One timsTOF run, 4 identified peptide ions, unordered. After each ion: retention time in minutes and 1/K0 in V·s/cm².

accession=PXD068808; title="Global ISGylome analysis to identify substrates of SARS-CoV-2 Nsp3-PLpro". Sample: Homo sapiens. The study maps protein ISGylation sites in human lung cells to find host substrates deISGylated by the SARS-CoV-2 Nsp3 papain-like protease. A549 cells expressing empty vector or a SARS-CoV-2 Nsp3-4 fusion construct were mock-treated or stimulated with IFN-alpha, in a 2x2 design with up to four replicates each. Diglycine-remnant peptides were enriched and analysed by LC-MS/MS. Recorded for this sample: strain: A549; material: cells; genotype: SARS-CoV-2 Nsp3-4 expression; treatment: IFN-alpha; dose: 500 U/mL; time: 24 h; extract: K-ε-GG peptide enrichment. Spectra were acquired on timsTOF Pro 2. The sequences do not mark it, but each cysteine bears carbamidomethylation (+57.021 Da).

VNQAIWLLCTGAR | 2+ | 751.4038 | 42.1 min | 0.972
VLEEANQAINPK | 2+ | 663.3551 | 25.2 min | 0.939
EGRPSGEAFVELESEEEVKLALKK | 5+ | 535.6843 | 38.0 min | 0.809
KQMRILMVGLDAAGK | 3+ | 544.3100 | 36.7 min | 0.847